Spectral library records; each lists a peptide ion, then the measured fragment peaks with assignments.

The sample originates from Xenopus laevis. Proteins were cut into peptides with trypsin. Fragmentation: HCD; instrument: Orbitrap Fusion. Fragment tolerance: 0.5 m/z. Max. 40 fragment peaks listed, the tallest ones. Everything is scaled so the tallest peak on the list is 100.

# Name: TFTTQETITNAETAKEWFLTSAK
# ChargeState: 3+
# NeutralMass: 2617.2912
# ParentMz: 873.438
129.1 | 28 (y1-H2O)
130.0 | 13
136.0 | 12
147.1 | 14 (y1)
185.0 | 15
187.1 | 11
221.1 | 100 (a2)
222.2 | 14
231.1 | 11 (b2-H2O)
249.1 | 35 (b2)
258.1 | 11
332.1 | 14 (b3-H2O)
341.2 | 10
358.6 | 10
406.2 | 13 (y4)
519.2 | 12 (y5)
666.4 | 10 (y6)
717.7 | 10
777.2 | 12
840.8 | 11
848.7 | 14
849.4 | 24 (y15^2+)
859.7 | 12
905.7 | 12 (y16^2+)
956.2 | 34 (y17^2+)
981.3 | 14 (y8)
1011.8 | 15 (y18-H2O^2+)
1020.8 | 42 (y18^2+)
1021.7 | 14
1075.7 | 14 (y19-H2O^2+)
1076.6 | 23
1084.7 | 23 (y19^2+)
1110.7 | 11
1126.7 | 18
1133.5 | 27
1134.8 | 11 (y20^2+)
1135.6 | 19
1186.2 | 50
1281.6 | 12 (y11)
1697.7 | 15
Probability correct: 99%

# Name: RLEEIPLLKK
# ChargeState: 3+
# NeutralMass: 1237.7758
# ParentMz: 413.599
129.0 | 45 (a1 or y1-H2O)
130.1 | 14
147.0 | 13 (y1)
175.2 | 13
183.0 | 21
187.1 | 11
211.1 | 31
212.1 | 8
242.2 | 17
270.2 | 9 (b2)
275.2 | 17 (y2)
299.5 | 14 (y5^2+)
300.2 | 9
324.2 | 11
363.6 | 12
365.1 | 8 (b9^3+)
388.1 | 13 (y3)
399.1 | 32 (b3)
452.3 | 6
472.2 | 16
473.3 | 9
485.1 | 6 (y8^2+)
500.1 | 42 (a4)
501.2 | 20
528.2 | 100 (b4)
529.2 | 33 (b4 isotope)
598.3 | 26 (y5)
599.3 | 10 (y5 isotope)
613.2 | 11
632.2 | 9
633.3 | 5
641.3 | 13 (b5)
682.3 | 4
683.4 | 5
725.4 | 7
726.4 | 6
727.3 | 3
729.3 | 22
730.2 | 15
792.4 | 3
Probability correct: 99%

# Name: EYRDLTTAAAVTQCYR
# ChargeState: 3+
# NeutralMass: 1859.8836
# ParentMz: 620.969
129.0 | 10
136.0 | 14 (imm(Y))
143.0 | 15
159.2 | 9
173.1 | 13
175.1 | 17 (y1)
201.2 | 16
413.2 | 14
422.3 | 19
431.2 | 19 (b3-H2O or b7-H2O^2+)
441.1 | 19 (y3)
457.8 | 24
466.6 | 15
502.0 | 9
511.3 | 12 (b9^2+)
538.2 | 10 (b10-NH3^2+ or b10-H2O^2+)
546.3 | 9
569.2 | 37 (y4)
609.3 | 9
670.2 | 100 (y5)
671.1 | 31 (y5 isotope)
760.3 | 9 (b6-H2O)
769.3 | 57 (y6)
770.2 | 21 (y6 isotope)
778.3 | 10 (b6)
840.3 | 47 (y7)
841.3 | 19 (y7 isotope)
851.4 | 9
861.3 | 17 (b7-H2O)
879.3 | 17 (b7)
911.3 | 29 (y8)
912.3 | 13 (y8 isotope)
950.4 | 21 (b8)
951.4 | 14 (b8 isotope)
993.5 | 10
1021.4 | 22 (b9)
1022.4 | 11 (b9 isotope)
1064.5 | 13
1092.4 | 30 (b10)
1093.4 | 15 (b10 isotope)
Probability correct: 99%

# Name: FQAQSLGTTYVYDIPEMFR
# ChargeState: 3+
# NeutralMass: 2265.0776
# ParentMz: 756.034
136.1 | 100 (imm(Y))
137.1 | 11
173.2 | 10
175.1 | 16 (y1)
187.0 | 10
201.2 | 18
227.1 | 12 (y3^2+)
235.2 | 15
276.1 | 30 (b2)
340.2 | 26 (y5^2+)
450.1 | 21
453.2 | 19 (y3)
475.1 | 14 (b4)
658.3 | 12
671.0 | 12
679.2 | 100 (y5)
680.2 | 49 (y5 isotope)
681.3 | 20
695.3 | 12
717.0 | 16
735.1 | 12
792.4 | 42 (y6)
793.3 | 30
804.2 | 11
814.6 | 11
815.3 | 12 (b8-H2O)
878.5 | 12
898.4 | 12 (b16-H2O^2+)
907.4 | 45 (y7)
908.4 | 31 (y7 isotope)
916.3 | 15
917.6 | 10
944.9 | 13
1070.4 | 55 (y8)
1071.4 | 43 (y8 isotope)
1072.4 | 15
1102.4 | 12
1120.4 | 10
1169.4 | 19 (y9)
1170.5 | 13 (y9 isotope)
Probability correct: 99%